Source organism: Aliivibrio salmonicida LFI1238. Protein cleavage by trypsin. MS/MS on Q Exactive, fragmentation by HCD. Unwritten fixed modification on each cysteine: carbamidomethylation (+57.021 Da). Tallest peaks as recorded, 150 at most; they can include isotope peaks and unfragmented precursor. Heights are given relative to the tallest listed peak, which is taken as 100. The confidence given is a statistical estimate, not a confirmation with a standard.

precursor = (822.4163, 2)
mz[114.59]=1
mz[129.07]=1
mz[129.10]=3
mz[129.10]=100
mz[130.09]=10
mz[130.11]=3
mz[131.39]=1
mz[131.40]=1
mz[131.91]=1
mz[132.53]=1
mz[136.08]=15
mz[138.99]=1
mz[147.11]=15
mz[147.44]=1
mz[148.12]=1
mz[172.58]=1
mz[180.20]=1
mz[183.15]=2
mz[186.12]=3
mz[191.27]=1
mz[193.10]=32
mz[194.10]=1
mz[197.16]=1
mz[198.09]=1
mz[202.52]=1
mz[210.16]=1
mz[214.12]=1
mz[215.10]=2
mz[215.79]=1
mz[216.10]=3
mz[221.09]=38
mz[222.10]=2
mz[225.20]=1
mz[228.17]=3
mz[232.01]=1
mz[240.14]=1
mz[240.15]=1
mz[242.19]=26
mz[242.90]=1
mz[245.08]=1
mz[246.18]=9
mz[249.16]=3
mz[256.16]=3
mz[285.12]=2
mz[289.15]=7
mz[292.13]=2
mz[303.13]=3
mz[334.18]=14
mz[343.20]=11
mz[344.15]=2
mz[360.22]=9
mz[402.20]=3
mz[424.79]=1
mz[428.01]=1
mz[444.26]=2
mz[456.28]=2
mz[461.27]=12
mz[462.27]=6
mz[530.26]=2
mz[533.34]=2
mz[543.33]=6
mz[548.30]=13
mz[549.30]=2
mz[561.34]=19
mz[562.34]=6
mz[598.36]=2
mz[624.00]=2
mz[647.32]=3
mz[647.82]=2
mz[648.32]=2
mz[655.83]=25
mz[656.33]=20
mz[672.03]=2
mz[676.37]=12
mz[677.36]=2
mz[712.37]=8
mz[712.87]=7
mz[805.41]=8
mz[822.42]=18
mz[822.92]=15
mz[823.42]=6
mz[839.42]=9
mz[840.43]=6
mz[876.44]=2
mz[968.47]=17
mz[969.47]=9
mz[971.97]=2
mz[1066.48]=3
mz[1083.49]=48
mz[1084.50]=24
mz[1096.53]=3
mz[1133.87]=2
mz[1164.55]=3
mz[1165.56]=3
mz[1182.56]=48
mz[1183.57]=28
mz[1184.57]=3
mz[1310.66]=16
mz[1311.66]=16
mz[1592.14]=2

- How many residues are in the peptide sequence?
  Its length is 14 residues.

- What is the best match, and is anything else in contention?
  GYIKVDEYQSTNVK
Match probability: 99%

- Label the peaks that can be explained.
  - 147.11: y1
- 246.18: y2
- 360.22: y3
- 461.27: y4
- 548.30: y5
- 839.42: y7
- 1083.49: y9
- 1182.56: y10
- 1310.66: y11
- 655.83: y11^2
- 712.37: y12^2
- 221.09: b2
- 334.18: b3
- 561.34: b5
- 676.37: b6
- 805.41: b7
- 968.47: b8
- 1096.53: b9
- 129.10: y1-H2O
- 130.09: y1-NH3
- 228.17: y2-H2O
- 343.20: y3-NH3
- 1164.55: y10-H2O
- 647.32: y11-NH3^2
- 444.26: b4-H2O
- 543.33: b5-H2O
- 193.10: a2
- 533.34: a5
- 822.42: precursor^2
- 186.12: internal NV-CO
- 198.09: internal QS-H2O
- 214.12: internal NV
- 215.10: internal VD
- 216.10: internal QS
- 242.19: internal IK
- 245.08: internal DE
- 285.12: internal STN-H2O
- 292.13: internal YQ
- 303.13: internal STN
- 344.15: internal VDE
- 402.20: internal STNV
- 456.28: internal IKVD
- 136.08: imm Y
- 130.11: y1-H2O iso1
- 194.10: a2 iso1
- 222.10: b2 iso1
- 462.27: y4 iso1
- 549.30: y5 iso1
- 562.34: b5 iso1
- 647.82: y11-NH3^2 iso1
- 648.32: y11-NH3^2 iso2
- 656.33: y11^2 iso1
- 677.36: b6 iso1
- 712.87: y12^2 iso1
- 822.92: precursor^2 iso1
- 823.42: precursor^2 iso2
- 840.43: y7 iso1
- 969.47: b8 iso1
- 1084.50: y9 iso1
- 1165.56: y10-H2O iso1
- 1183.57: y10 iso1
- 1184.57: y10 iso2
- 1311.66: y11 iso1

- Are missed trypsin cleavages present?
  1 (after K4).

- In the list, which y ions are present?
  y1, y2, y3, y4, y5, y7, y9, y10, y11 and y12.

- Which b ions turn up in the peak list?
  b2, b3, b5, b6, b7, b8 and b9.

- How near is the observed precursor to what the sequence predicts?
  Referenced to the computed m/z of 822.4174, the error is -1.3 ppm.